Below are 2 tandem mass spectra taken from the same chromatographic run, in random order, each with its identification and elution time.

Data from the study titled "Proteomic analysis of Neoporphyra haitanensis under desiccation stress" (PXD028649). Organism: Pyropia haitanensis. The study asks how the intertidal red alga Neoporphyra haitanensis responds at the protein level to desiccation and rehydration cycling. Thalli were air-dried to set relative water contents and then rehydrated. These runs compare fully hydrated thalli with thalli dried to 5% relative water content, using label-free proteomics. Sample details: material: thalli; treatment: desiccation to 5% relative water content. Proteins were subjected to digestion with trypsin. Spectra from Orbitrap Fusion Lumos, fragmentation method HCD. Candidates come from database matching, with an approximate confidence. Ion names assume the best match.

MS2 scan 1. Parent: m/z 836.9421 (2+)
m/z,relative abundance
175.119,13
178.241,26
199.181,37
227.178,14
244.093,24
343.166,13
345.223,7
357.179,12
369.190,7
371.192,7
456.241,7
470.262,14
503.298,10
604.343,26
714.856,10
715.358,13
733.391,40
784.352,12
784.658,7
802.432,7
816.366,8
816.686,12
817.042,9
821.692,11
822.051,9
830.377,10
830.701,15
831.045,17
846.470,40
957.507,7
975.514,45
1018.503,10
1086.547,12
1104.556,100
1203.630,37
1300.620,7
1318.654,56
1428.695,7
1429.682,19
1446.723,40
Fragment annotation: 175.12 (y1 +R), 345.22 (y3 +AV), 503.30 (y5 +SA), 604.34 (y6 +T), 733.39 (y7 +E), 846.47 (y8 +L), 975.51 (y9 +E), 1104.56 (y10 +E), 1203.63 (y11 +V), 1318.65 (y12 +D), 1446.72 (y13 +Q), 227.18 (b2 +II), 470.26 (b4 +QD), 957.51 (y9-18), 1086.55 (y10-18), 1300.62 (y12-18), 1428.70 (y13-18), 1429.68 (y13-17), 714.86 (y13-18^2), 199.18 (a2), 244.09 (internal-QD), 357.18 (internal-IQD), 715.36 (y13-18^2 iso1)
ID: IIQDVEELETSAAVR
How sure: 99%
RT: 39.9 min

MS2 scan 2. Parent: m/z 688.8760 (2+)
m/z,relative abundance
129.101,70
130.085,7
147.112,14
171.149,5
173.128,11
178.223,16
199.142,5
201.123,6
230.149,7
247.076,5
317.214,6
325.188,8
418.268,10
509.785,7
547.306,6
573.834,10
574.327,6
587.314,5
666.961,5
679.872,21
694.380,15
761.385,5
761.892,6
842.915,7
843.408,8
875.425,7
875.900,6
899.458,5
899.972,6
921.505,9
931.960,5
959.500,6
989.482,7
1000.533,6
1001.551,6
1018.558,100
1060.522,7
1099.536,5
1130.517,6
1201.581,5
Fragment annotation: 147.11 (y1 +K), 317.21 (y3 +GI), 418.27 (y4 +T), 547.31 (y5 +E), 694.38 (y6 +F), 921.51 (y8 +NI), 1018.56 (y9 +P), 509.79 (y9^2), 573.83 (y10^2 +K), 959.50 (b8), 1060.52 (b9 +T), 129.10 (y1-18), 130.09 (y1-17), 1000.53 (y9-18), 1099.54 (b10-18), 679.87 (precursor-18^2), 230.15 (internal-TK), 325.19 (internal-PNI)
ID: ETKPNIFETGIK
How sure: 99%
RT: 31.7 min